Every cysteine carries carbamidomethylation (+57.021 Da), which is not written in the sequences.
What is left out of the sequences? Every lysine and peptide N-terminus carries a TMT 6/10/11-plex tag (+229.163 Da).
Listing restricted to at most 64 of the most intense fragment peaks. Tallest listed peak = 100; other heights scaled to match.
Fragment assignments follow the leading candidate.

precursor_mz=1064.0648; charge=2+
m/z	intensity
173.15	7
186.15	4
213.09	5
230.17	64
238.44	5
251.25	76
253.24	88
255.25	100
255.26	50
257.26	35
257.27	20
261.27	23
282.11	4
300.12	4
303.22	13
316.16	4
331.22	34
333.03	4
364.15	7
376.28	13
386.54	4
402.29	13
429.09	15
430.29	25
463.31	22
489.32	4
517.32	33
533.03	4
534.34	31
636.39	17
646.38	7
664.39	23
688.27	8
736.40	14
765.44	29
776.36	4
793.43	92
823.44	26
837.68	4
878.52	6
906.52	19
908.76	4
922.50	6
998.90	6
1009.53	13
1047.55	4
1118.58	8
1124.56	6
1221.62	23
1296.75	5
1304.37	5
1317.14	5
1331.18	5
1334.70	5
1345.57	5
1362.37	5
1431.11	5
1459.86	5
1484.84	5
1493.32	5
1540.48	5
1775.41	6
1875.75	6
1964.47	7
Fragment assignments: 376.28 = y1; 463.31 = y2; 534.34 = y3; 736.40 = y5; 823.44 = y6; 922.50 = y7; 1009.53 = y8; 1124.56 = y9; 1221.62 = y10; 1334.70 = y11; 331.22 = b1; 430.29 = b2; 517.32 = b3; 664.39 = b4; 793.43 = b5; 906.52 = b6; 1118.58 = b8; 646.38 = b4-H2O; 303.22 = a1; 402.29 = a2; 489.32 = a3; 636.39 = a4; 765.44 = a5; 878.52 = a6; 282.11 = int(PDS-H2O); 300.12 = int(PDS); 364.15 = int(SFE); 230.17 = whole tag
Leading candidate: TVSFELPDSVSSDASK - 0.99
Modifications: only the fixed ones
Molecular formula: C87[13C]8H153N19[15N]2O33
Mass error: +0.1 ppm
Bond coverage: 14 of 15
Species: Cyprinodon variegatus
Order not shown by the fragments: S12-D13

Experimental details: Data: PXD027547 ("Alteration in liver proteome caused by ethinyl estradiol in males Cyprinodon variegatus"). The sample originates from Cyprinodon variegatus. Experimental condition: run type: fraction series; material: liver; sex: male; TMT mix: 5 ethinyl estradiol 100 ng/L pools and 5 solvent control (DMSO) pools; time: 7 days exposure. The digestion used trypsin. These spectra were measured on LTQ Orbitrap Elite.